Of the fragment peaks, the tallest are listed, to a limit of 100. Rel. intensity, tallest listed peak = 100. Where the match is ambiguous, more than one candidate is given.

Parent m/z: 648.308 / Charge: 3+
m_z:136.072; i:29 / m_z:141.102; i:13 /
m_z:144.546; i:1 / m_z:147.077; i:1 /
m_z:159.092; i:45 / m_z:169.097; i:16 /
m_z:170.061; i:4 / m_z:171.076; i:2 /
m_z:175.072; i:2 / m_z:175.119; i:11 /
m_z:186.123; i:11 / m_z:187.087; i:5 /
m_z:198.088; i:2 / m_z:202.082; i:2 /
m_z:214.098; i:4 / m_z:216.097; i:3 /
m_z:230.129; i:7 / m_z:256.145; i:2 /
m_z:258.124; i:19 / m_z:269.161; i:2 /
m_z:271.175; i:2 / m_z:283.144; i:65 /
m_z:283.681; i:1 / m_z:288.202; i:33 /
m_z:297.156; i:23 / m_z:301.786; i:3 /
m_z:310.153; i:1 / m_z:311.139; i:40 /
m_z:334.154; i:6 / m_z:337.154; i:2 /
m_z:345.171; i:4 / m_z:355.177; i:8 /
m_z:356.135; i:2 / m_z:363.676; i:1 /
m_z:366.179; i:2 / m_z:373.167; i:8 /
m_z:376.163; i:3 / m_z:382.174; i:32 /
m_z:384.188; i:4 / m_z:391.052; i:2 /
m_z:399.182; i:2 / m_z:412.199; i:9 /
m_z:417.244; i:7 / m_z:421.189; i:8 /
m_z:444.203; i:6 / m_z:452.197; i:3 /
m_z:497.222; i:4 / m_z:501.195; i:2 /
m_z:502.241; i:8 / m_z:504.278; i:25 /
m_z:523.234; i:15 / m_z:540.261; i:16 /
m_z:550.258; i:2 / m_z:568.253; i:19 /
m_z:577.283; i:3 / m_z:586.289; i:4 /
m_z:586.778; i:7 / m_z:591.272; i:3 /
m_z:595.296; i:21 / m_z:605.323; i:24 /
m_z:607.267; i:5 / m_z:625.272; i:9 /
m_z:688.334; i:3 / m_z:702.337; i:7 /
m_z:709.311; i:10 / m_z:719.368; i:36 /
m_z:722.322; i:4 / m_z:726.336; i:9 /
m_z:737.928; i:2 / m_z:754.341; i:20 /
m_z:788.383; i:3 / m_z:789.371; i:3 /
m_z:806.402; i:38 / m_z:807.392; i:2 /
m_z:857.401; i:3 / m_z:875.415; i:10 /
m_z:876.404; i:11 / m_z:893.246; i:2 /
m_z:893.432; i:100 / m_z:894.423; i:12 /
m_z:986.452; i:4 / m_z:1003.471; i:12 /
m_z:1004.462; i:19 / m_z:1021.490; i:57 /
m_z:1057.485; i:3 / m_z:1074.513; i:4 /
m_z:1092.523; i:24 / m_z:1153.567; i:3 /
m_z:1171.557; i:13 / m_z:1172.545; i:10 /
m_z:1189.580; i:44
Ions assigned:
175.119 → y(1) +R
288.202 → y(2) +I
417.244 → y(3) +E
504.278 → y(4) +S
605.323 → y(5) +T
719.368 → y(6) +N
806.402 → y(7) +S
893.432 → y(8) +S
1021.490 → y(9) +Q
1092.523 → y(10) +A
1189.580 → y(11) +P
595.296 → y(11)++
688.334 → y(12)++ +W
311.139 → b(2) +FY
382.174 → b(3) +A
568.253 → b(4) +W
754.341 → b(5) +W
271.175 → y(2)-NH3
702.337 → y(6)-NH3
788.383 → y(7)-H2O
789.371 → y(7)-NH3
875.415 → y(8)-H2O
876.404 → y(8)-NH3
1003.471 → y(9)-H2O
1004.462 → y(9)-NH3
502.241 → y(9)-H2O++
1074.513 → y(10)-H2O
1171.557 → y(11)-H2O
1172.545 → y(11)-NH3
586.289 → y(11)-H2O++
586.778 → y(11)-NH3++
283.144 → a(2)
540.261 → a(4)
726.336 → a(5)
141.102 → internal PA-CO
147.077 → internal SS-CO
169.097 → internal PA
175.072 → internal SS
198.088 → internal QS-H2O
202.082 → internal SN
216.097 → internal QS
230.129 → internal AW-CO
258.124 → internal AW
297.156 → internal PAQ
345.171 → internal WW-CO
355.177 → internal WPA
373.167 → internal WW
384.188 → internal PAQS
421.189 → internal YAW
444.203 → internal AWW
607.267 → internal YAWW
159.092 → imm W
Interpretation: FYAWWPAQSSNTSEIR
Reliability: very strong
Chemical formula: C90H123N23O26; Share of listed intensity explained: 83%; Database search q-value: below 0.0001; Taxon: Sordaria macrospora; Measured neutral mass: 1941.902 Da; Stretches of unproven order: F1-Y2

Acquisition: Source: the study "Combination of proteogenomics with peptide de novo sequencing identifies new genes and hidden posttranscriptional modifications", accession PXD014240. Sample source (organism): Sordaria macrospora. Sample conditions: strain: R19027 (wild type); genotype: wild type; genome: PRJNA391581; material: mycelium; time: 7 days; medium: BMM liquid medium; method: trypsin digestion, pH 8. The protease used was trypsin.